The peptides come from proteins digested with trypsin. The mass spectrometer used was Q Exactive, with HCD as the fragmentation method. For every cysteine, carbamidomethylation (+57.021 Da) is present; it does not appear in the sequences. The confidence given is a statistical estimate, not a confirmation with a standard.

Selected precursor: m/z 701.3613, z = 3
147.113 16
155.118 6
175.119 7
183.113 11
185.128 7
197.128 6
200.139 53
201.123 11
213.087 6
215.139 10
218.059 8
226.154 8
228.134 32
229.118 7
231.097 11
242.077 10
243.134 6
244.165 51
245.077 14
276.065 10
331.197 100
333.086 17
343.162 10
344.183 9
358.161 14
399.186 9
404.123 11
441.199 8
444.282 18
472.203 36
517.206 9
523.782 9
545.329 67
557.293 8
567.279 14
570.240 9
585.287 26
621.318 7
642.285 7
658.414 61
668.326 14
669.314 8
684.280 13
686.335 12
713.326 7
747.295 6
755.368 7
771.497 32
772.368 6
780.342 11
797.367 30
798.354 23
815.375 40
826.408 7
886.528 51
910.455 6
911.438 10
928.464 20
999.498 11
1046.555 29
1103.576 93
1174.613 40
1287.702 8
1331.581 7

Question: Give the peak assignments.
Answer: 147.113 (y1); 244.165 (y2); 331.197 (y3); 444.282 (y4); 545.329 (y5); 658.414 (y6); 771.497 (y7); 886.528 (y8); 1046.555 (y9); 523.782 (y9++); 1103.576 (y10); 1174.613 (y11); 1287.702 (y12); 228.134 (b2); 343.162 (b3); 472.203 (b4); 585.287 (b5); 686.335 (b6); 815.375 (b7); 928.464 (b8); 999.498 (b9); 1331.581 (b12); 226.154 (y2-H2O); 567.279 (b5-H2O); 668.326 (b6-H2O); 669.314 (b6-NH3); 797.367 (b7-H2O); 798.354 (b7-NH3); 910.455 (b8-H2O); 911.438 (b8-NH3); 200.139 (a2); 557.293 (a5); 183.113 (internal IS-H2O); 185.128 (internal LA); 197.128 (internal IT-H2O); 201.123 (internal IS); 213.087 (internal TE-H2O); 215.139 (internal IT); 218.059 (internal GC); 229.118 (internal LD); 231.097 (internal TE); 243.134 (internal EI); 245.077 (internal DE); 276.065 (internal CD); 333.086 (internal GCD); 344.183 (internal EIT); 358.161 (internal LDE); 404.123 (internal AGCD)

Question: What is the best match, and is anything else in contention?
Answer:
#1 NLDEITELAGCDLLTISPK (confidence 99%)

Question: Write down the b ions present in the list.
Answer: b2, b3, b4, b5, b6, b7, b8, b9 and b12.